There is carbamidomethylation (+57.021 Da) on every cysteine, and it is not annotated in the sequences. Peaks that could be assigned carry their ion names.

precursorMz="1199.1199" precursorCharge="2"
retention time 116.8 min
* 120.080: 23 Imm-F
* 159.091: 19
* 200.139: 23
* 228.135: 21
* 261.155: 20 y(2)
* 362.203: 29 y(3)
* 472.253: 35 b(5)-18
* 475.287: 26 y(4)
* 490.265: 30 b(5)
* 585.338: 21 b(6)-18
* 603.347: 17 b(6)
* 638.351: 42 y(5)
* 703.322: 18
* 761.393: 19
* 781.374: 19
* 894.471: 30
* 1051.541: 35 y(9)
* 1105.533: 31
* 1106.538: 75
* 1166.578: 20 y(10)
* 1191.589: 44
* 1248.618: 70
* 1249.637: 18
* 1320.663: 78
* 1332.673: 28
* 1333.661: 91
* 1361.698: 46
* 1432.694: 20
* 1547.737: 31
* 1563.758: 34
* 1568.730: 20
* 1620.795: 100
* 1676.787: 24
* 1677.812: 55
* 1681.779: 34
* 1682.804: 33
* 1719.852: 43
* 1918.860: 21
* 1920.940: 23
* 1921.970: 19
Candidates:
- AIFTGIINSSNLDANDIYLTNK (fairly high, 90%)
Mods: none
Elemental formula: C106H169N27O36
Calculated mass: 2396.2224 Da
Precursor mass error: +1.2 ppm
Intensity explained: 22%
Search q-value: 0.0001
From protein: Pyrroline-5-carboxylate reductase (proC, Q99TZ0)
Protein's organism: Staphylococcus aureus
Observed mass: 2396.225 Da
Order taken from the database: A1-G5, I7-L12, A14-I17, N21-K22

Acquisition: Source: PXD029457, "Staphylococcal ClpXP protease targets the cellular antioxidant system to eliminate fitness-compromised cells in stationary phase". Species sampled: Staphylococcus aureus. The sample was digested using trypsin. Measurements were performed with Orbitrap Fusion Lumos as the instrument.